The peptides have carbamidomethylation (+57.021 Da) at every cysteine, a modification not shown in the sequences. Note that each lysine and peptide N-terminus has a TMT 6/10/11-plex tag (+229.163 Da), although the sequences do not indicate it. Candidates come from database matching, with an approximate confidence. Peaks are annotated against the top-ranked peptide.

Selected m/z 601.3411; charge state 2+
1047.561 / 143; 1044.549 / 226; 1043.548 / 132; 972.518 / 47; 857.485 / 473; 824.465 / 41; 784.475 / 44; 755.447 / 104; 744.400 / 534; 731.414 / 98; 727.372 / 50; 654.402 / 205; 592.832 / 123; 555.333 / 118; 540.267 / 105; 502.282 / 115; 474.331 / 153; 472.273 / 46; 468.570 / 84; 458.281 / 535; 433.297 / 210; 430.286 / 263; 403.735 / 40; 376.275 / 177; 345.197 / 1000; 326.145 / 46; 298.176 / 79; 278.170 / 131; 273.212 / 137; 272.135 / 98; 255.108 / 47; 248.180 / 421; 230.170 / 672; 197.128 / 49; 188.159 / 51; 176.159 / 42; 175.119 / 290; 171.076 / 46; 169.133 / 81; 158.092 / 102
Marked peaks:
* 158.092 = y1-NH3
* 169.133 = int(PV-CO)
* 175.119 = y1
* 197.128 = int(PV)
* 230.170 = cleaved tag
* 272.135 = y2-NH3
* 298.176 = int(PVT)
* 345.197 = b1
* 430.286 = a2
* 458.281 = b2
* 555.333 = b3
* 592.832 = prec-NH3++
* 654.402 = b4
* 727.372 = y7-NH3
* 744.400 = y7
* 755.447 = b5
* 824.465 = b6-H2O
* 857.485 = y8
First choice: DIPVTSANR - near certain
Molecular formula: C48[13C]4H89N14[15N]O17; Error: +0.9 ppm; Bond coverage: 6 of 8; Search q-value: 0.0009; Protein: Ubiquitin-protein ligase E3C (UBE3C, Q15386); Species: Homo sapiens; Precursor neutral mass: 1200.668 Da

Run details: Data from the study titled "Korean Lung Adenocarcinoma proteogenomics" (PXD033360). Species of origin: Homo sapiens. Recorded for this sample: material: lung tissue; clinical group: never-smoker lung adenocarcinoma without EGFR or ALK alteration; extract: tryptic peptides, high-pH reversed-phase fraction, global proteome; fraction: 6. Proteins were digested with trypsin. Data were collected with HCD fragmentation on Q Exactive.